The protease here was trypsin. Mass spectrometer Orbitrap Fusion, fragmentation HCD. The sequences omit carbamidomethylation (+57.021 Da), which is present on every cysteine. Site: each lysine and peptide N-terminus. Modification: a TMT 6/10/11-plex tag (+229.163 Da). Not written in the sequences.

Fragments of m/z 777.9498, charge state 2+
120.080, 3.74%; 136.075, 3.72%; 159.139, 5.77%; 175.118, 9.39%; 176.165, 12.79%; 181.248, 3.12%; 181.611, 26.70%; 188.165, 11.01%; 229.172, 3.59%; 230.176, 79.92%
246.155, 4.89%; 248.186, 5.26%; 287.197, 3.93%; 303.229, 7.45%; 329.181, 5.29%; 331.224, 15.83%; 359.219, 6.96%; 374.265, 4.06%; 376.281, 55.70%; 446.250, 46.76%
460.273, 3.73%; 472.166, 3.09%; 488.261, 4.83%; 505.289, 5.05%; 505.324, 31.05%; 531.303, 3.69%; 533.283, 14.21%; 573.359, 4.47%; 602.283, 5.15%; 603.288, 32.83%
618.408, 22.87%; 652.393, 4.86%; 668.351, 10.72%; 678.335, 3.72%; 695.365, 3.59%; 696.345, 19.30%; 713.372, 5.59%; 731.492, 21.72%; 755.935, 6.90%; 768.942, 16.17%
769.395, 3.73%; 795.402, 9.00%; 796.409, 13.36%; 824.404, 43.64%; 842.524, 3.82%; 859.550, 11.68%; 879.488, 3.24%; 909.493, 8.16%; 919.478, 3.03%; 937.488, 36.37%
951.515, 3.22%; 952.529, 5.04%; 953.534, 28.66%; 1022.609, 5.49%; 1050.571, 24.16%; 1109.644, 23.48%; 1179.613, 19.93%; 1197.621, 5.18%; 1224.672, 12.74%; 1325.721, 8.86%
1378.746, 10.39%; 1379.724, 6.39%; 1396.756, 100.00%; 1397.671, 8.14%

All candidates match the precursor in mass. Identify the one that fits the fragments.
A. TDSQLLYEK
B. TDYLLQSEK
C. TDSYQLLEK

C
Count of matched b and y ions: 10 for A, 8 for B and 16 for C.

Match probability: 99%
Peak annotations:
mz,ion
136.08,Imm-Y
303.23,a1
331.22,b1
376.28,y1
446.25,b2
505.29,a3
505.32,y2
533.28,b3
618.41,y3
668.35,a4
678.34,b4-H2O
696.35,b4
731.49,y4
768.94,precursor-H2O++
796.41,a5
824.40,b5
842.52,y5-NH3
859.55,y5
909.49,a6
919.48,b6-H2O
937.49,b6
1022.61,y6
1050.57,b7
1109.64,y7
1179.61,b8
1224.67,y8